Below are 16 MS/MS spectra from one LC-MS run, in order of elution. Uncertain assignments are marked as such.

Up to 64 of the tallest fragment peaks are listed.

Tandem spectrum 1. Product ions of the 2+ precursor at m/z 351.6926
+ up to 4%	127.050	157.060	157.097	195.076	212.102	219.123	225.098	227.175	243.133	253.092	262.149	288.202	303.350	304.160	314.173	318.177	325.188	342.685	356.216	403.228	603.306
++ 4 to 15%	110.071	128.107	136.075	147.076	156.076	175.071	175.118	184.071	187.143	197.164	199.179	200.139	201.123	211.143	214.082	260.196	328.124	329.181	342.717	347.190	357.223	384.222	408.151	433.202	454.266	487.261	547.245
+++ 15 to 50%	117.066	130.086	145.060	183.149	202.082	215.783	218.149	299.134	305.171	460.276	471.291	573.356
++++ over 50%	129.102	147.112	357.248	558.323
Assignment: GSSNPLK
Assignment confidence: 0.90
Mods: none
Molecular formula: C29H51N9O11
Protein: Large ribosomal subunit protein uL11 (rplK, B9L7J2)
Neutral mass: 701.371 Da
What each peak is: 117.066 a2+; 127.050 b2-H2O+; 129.102 y1-H2O+; 130.086 y1-NH3+; 145.060 b2+; 147.076 internal SS-CO; 147.112 y1+; 157.060 internal SS-H2O; 175.071 internal SS; 183.149 internal PL-CO; 184.071 internal SN-H2O; 202.082 internal SN; 211.143 internal PL; 212.102 internal NP; 214.082 b3-H2O+; 260.196 y2+; 299.134 internal SNP; 314.173 y6-H2O++; 325.188 internal NPL; 328.124 b4-H2O+; 342.685 parent-H2O++; 357.248 y3+; 454.266 y4-NH3+; 471.291 y4+; 558.323 y5+

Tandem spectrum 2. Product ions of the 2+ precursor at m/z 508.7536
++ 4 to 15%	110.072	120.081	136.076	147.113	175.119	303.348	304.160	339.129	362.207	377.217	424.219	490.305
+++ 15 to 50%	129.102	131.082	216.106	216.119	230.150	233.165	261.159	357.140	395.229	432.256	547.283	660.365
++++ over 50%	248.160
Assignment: [Gln->pyro-Glu]-QSGTLDERK
Assignment confidence: 0.85
Alternatives: anything else (0.15)
Mods: cyclisation to pyroglutamate on the N-terminus
Molecular formula: C41H69N13O17
Protein: Large ribosomal subunit assembly factor BipA (typA, B9L646)
Neutral mass: 1015.493 Da
What each peak is: 129.102 y1-H2O+; 147.113 y1+; 339.129 b4-H2O+; 357.140 b4+; 432.256 y3+; 547.283 y4+; 660.365 y5+

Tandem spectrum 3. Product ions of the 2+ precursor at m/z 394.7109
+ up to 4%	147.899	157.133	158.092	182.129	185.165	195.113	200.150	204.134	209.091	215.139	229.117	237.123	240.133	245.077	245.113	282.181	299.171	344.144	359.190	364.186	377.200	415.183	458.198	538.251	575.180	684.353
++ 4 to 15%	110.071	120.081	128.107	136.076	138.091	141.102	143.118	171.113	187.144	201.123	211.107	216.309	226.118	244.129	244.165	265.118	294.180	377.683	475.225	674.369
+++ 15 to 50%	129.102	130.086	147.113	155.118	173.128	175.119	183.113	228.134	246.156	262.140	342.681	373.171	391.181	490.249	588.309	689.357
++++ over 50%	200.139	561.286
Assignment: NLAVEDK
Assignment confidence: 0.95
Mods: none
Molecular formula: C33H57N9O13
Protein: succinate dehydrogenase (NAMH_1126, B9LA64)
Neutral mass: 787.407 Da
What each peak is: 129.102 y1-H2O+; 130.086 y1-NH3+; 143.118 internal AV-CO; 147.113 y1+; 171.113 internal AV; 200.139 a2+; 201.123 internal VE-CO; 211.107 b2-NH3+; 228.134 b2+; 229.117 internal VE; 244.129 y2-H2O+; 245.077 internal ED; 245.113 y2-NH3+; 262.140 y2+; 299.171 b3+; 344.144 internal VED; 373.171 y3-H2O+; 391.181 y3+; 415.183 internal AVED; 490.249 y4+; 561.286 y5+; 674.369 y6+

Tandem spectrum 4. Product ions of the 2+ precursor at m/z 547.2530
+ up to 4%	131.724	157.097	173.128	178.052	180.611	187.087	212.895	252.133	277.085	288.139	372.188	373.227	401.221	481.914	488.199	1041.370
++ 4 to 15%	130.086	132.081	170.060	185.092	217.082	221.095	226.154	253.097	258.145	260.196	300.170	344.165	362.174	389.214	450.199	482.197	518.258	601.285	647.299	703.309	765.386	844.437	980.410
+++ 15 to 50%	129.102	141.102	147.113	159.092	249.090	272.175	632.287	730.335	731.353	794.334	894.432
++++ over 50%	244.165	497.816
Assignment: IWM[Oxidation]EENQK
Assignment confidence: 0.99
Mods: oxidation on M3
Molecular formula: C47H72N12O16S
Protein: Oligoendopeptidase F (NAMH_0499, B9L8F9)
Neutral mass: 1092.491 Da
What each peak is: 129.102 y1-H2O+; 130.086 y1-NH3+; 147.113 y1+; 159.092 Imm-W; 258.145 y2-NH3+; 272.175 a2+; 300.170 b2+; 372.188 y3-NH3+; 389.214 y3+; 482.197 y7-NH3++; 518.258 y4+; 647.299 y5+; 730.335 y6-CH4SO+; 794.334 y6+; 980.410 y7+
Probable co-eluting peptide: M[Oxidation]TIVSEGDPK [z=2] - 244.165 y2+; 249.090 b2+; 362.174 b3+; 632.287 y6+; 731.353 y7+; 844.437 y8+

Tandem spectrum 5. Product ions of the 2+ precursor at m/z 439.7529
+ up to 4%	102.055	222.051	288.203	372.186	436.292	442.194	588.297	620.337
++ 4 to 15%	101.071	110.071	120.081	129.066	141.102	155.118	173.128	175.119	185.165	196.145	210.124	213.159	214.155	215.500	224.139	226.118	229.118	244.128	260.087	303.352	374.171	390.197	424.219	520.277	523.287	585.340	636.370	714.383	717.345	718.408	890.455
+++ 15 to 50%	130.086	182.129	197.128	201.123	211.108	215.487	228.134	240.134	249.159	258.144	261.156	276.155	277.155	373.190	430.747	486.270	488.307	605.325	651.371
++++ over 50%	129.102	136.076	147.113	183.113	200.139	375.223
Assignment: QVYIVEK
Assignment confidence: 0.90
Mods: none
Molecular formula: C41H67N9O12
Protein: Ribonucleoside-diphosphate reductase (NAMH_0403, B9L868)
Neutral mass: 877.491 Da
What each peak is: 101.071 a1+; 102.055 Imm-E; 129.102 y1-H2O+; 130.086 y1-NH3+; 136.076 Imm-Y; 147.113 y1+; 185.165 internal IV-CO; 200.139 a2+; 201.123 internal VE-CO; 210.124 b2-H2O+; 211.108 b2-NH3+; 213.159 internal IV; 228.134 b2+; 229.118 internal VE; 249.159 internal YI-CO; 258.144 y2-H2O+; 276.155 y2+; 277.155 internal YI; 373.190 b3-H2O+; 374.171 b3-NH3+; 375.223 y3+; 430.747 parent-H2O++; 486.270 b4-H2O+; 488.307 y4+; 585.340 b5-H2O+; 651.371 y5+; 714.383 b6-H2O+

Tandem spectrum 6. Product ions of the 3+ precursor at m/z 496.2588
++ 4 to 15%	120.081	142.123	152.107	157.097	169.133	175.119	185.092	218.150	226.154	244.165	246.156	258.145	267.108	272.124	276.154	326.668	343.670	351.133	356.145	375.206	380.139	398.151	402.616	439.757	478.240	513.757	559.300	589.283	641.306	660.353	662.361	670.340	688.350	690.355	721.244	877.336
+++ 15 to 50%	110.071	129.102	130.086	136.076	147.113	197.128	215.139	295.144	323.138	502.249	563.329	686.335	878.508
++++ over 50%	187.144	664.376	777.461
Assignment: KIDETTLPSPEEK
Assignment confidence: 0.95
Mods: none
Molecular formula: C64H107N15O25
Protein: Coproporphyrinogen-III oxidase (hemN, B9L8M4)
Neutral mass: 1485.755 Da
What each peak is: 129.102 y1-H2O+; 130.086 y1-NH3+; 147.113 y1+; 258.145 y2-H2O+; 276.154 y2+; 295.144 y5++; 343.670 y6++; 356.145 internal PEE; 502.249 y4+; 589.283 y5+; 660.353 a6+; 670.340 b6-H2O+; 686.335 y6+; 688.350 b6+

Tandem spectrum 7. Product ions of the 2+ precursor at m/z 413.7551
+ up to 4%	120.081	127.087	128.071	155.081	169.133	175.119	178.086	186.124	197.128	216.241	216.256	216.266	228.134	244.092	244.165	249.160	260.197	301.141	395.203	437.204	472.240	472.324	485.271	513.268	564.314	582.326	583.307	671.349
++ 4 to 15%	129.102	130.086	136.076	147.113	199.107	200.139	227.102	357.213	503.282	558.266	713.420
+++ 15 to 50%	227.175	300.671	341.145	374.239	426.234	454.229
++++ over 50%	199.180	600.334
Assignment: ILPENIK
Assignment confidence: 0.95
Mods: none
Molecular formula: C38H67N9O11
Neutral mass: 825.496 Da
What each peak is: 129.102 y1-H2O+; 130.086 y1-NH3+; 147.113 y1+; 199.107 internal PE-CO; 199.180 a2+; 200.139 internal NI-CO; 227.102 internal PE; 227.175 b2+; 228.134 internal NI; 244.092 internal EN; 260.197 y2+; 300.671 y5++; 341.145 internal PEN; 357.213 y6++; 374.239 y3+; 454.229 internal LPEN; 485.271 y4-H2O+; 503.282 y4+; 582.326 y5-H2O+; 583.307 y5-NH3+; 600.334 y5+; 713.420 y6+

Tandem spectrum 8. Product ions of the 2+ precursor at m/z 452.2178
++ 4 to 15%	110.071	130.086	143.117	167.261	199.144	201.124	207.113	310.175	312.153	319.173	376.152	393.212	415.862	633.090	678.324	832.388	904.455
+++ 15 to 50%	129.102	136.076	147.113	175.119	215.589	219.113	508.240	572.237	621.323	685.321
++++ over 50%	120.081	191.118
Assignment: AFLDM[Oxidation]YK
Assignment confidence: 0.95
Mods: oxidation on M5
Molecular formula: C42H62N8O12S
Protein: Methionine--tRNA ligase (metG, B9L5J8)
Neutral mass: 902.421 Da
What each peak is: 120.081 Imm-F; 129.102 y1-H2O+; 130.086 y1-NH3+; 136.076 Imm-Y; 147.113 y1+; 191.118 a2+; 219.113 b2+; 310.175 y2+; 376.152 internal LDM[Oxidation]; 393.212 y3-CH4SO+; 508.240 y4-CH4SO+; 572.237 y4+; 621.323 y5-CH4SO+; 685.321 y5+; 832.388 y6+

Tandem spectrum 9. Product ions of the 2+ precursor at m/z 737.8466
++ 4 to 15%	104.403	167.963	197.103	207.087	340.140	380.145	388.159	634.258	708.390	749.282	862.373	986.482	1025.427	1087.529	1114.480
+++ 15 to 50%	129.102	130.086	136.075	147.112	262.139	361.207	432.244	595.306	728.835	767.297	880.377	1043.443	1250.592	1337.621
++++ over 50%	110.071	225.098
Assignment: unknown
Neutral mass: 1473.679 Da

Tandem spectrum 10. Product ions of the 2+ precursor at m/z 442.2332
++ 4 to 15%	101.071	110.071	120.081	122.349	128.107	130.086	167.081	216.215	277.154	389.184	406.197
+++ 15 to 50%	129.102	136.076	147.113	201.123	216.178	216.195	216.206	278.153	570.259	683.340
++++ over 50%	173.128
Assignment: SLLYEMK
Assignment confidence: 0.75
Alternatives: anything else (0.25)
Neutral mass: 882.452 Da
What each peak is: 129.102 y1-H2O+; 130.086 y1-NH3+; 136.076 Imm-Y; 147.113 y1+; 173.128 a2+; 201.123 b2+; 277.154 internal LY; 278.153 y2+; 389.184 y3-H2O+; 406.197 internal LYE; 570.259 y4+; 683.340 y5+

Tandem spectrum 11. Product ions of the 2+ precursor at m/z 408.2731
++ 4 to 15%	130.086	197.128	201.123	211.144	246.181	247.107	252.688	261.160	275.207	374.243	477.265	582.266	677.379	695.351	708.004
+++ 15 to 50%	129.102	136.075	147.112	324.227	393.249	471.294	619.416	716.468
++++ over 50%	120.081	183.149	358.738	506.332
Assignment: VPILFVK
Assignment confidence: 0.98
Mods: none
Molecular formula: C42H70N8O8
Protein: TrkA-C (NAMH_0480, B9L8E0)
Neutral mass: 814.532 Da
What each peak is: 120.081 Imm-F; 129.102 y1-H2O+; 130.086 y1-NH3+; 147.112 y1+; 183.149 internal PI-CO; 197.128 b2+; 211.144 internal PI; 246.181 y2+; 261.160 internal LF; 324.227 internal PIL; 358.738 y6++; 374.243 internal ILF; 393.249 y3+; 471.294 internal PILF; 506.332 y4+; 619.416 y5+; 716.468 y6+

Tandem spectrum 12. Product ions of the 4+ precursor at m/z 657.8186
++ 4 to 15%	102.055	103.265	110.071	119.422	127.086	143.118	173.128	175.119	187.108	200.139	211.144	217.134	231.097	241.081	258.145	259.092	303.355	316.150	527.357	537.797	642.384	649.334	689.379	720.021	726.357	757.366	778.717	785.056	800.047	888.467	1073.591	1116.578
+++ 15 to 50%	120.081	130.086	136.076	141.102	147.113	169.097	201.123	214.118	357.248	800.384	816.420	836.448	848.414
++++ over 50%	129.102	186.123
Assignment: NVEEFDAKPFFEEM[Oxidation]EKDGLPIK
Assignment confidence: 0.90
Mods: oxidation on M14
Molecular formula: C119H178N26O39S
Protein: Saccharopine dehydrogenase (lys, B9L7P1)
Neutral mass: 2627.245 Da
What each peak is: 102.055 Imm-E; 120.081 Imm-F; 129.102 y1-H2O+; 130.086 y1-NH3+; 147.113 y1+; 186.123 a2+; 200.139 internal AK; 211.144 internal LP; 214.118 b2+; 231.097 internal EE-CO; 241.081 internal EE-H2O; 258.145 internal EK; 259.092 internal EE; 357.248 y3+; 527.357 y5+; 642.384 y6+; 726.357 y12++; 816.420 y14-CH4SO++; 848.414 y14++

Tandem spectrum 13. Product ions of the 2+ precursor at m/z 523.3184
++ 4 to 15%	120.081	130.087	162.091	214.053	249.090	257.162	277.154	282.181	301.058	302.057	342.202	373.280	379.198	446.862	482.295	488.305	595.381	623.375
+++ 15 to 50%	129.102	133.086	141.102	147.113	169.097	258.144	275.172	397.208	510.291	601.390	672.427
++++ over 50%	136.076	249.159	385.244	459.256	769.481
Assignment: IYPAIDLLK
Assignment confidence: 0.98
Mods: none
Molecular formula: C51H84N10O13
Protein: Transcription termination factor Rho (rho, B9L8I1)
Neutral mass: 1044.622 Da
What each peak is: 129.102 y1-H2O+; 130.087 y1-NH3+; 136.076 Imm-Y; 141.102 internal PA-CO; 147.113 y1+; 169.097 internal PA; 249.159 a2+; 277.154 b2+; 282.181 internal PAI; 342.202 internal IDL; 373.280 y3+; 385.244 y7++; 397.208 internal PAID; 488.305 y4+; 510.291 internal PAIDL; 601.390 y5+; 623.375 internal PAIDLL; 672.427 y6+; 769.481 y7+

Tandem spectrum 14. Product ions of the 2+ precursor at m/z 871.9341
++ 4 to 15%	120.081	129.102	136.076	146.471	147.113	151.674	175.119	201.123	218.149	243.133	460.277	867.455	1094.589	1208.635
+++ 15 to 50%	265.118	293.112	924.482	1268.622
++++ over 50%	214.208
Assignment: EYIENGLGPYFIEAK
Assignment confidence: 0.99
Mods: none
Molecular formula: C82H119N17O25
Protein: Pyruvate dehydrogenase E1 component, alpha subunit (NAMH_0772, B9L967)
Neutral mass: 1741.854 Da
What each peak is: 120.081 Imm-F; 129.102 y1-H2O+; 136.076 Imm-Y; 147.113 y1+; 201.123 y2-NH3+; 218.149 y2+; 243.133 internal IE; 265.118 a2+; 293.112 b2+; 460.277 y4+; 867.455 y7+; 924.482 y8+; 1094.589 y10+; 1208.635 y11+

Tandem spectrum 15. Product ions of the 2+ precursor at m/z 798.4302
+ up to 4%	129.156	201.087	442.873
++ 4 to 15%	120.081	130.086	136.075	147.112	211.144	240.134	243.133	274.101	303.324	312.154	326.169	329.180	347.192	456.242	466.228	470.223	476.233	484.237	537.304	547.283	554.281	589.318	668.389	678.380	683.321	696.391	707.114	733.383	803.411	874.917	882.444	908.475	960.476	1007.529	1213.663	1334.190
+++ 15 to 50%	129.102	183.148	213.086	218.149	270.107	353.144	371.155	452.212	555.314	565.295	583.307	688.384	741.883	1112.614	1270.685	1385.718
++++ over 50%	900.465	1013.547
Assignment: not identified
Neutral mass: 1594.846 Da

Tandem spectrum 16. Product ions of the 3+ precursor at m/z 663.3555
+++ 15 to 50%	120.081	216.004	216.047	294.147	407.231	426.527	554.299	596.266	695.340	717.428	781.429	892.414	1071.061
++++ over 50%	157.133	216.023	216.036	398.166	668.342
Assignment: AIPGNEPTVSQLINFLM[Oxidation]K
Assignment confidence: 0.90
Mods: oxidation on M17
Molecular formula: C89H146N22O27S
Protein: Ribonuclease J (rnj, B9L716)
Neutral mass: 1987.045 Da
What each peak is: 120.081 Imm-F; 157.133 a2+; 294.147 y2+; 398.166 internal PGNE; 407.231 y3+; 554.299 y4+; 596.266 internal PGNEPT; 668.342 y5+; 717.428 y6-CH4SO+; 781.429 y6+

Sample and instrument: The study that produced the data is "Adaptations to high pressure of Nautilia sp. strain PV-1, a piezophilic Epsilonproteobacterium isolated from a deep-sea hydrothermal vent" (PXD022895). This one is from Nautilia sp. PV-1. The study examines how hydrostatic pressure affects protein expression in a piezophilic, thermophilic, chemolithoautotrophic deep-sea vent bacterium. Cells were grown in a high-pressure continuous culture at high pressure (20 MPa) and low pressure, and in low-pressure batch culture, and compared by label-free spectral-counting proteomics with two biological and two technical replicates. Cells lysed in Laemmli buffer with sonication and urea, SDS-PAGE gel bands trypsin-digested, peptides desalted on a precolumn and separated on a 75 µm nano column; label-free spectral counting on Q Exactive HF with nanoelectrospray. The sample: strain: PV-1; material: cells; genome: NZ_CP026530. The peptides come from proteins digested with trypsin. Tandem mass spectra were obtained on Q Exactive HF.